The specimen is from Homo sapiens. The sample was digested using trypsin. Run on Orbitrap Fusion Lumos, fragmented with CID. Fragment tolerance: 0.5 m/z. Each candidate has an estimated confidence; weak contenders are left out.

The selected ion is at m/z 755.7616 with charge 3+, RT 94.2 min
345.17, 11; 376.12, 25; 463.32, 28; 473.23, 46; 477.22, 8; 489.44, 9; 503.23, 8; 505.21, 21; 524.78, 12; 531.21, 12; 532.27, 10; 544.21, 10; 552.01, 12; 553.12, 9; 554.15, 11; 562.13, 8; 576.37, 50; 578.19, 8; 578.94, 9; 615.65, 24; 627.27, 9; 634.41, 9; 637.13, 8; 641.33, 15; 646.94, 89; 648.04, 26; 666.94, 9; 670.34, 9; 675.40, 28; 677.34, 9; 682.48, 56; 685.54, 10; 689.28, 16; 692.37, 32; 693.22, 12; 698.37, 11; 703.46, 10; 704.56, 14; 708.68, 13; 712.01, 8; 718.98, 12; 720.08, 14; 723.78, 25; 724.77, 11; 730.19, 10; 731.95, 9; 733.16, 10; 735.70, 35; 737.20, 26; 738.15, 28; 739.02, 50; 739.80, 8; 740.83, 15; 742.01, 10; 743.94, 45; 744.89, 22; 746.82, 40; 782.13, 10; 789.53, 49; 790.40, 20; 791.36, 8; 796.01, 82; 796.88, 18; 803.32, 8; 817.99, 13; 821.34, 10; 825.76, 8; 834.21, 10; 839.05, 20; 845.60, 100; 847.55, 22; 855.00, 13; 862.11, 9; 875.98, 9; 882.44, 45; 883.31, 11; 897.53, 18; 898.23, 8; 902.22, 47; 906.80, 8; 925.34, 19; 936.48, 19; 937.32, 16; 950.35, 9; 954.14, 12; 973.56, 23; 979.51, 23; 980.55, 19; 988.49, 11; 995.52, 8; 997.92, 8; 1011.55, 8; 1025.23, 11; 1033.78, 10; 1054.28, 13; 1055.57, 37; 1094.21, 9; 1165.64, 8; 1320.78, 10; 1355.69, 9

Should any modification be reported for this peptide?
Yes; a TMT 6/10/11-plex tag on the N-terminus, a TMT 6/10/11-plex tag on K3 and a TMT 6/10/11-plex tag on K14.

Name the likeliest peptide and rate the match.
(tmt)-ENK(tmt)DTMDAINVLSK(tmt)
Est. probability: 99%

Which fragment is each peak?
m/z 845.60: b11^2+
m/z 646.94: b7^2+
m/z 796.01: b10^2+
m/z 682.48: b8^2+
m/z 576.37: y3
m/z 739.02: b9^2+
m/z 789.53: y5
m/z 902.22: b12^2+
m/z 473.23: b2
m/z 463.32: y2
m/z 675.40: y4
m/z 376.12: y1
m/z 973.56: y7
m/z 790.40: y5 iso1
m/z 954.14: y13^2+
m/z 1320.78: y10

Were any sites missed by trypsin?
n = 1; after K3.

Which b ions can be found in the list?
b2, b7, b8, b9, b10, b11 and b12.

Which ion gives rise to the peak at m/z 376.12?
m/z 376.12 is identified as y1, representing the last residue (K), charge 1+.

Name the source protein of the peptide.
Pseudouridylate synthase 7 homolog (PUS7, Q96PZ0), residues 265 to 278.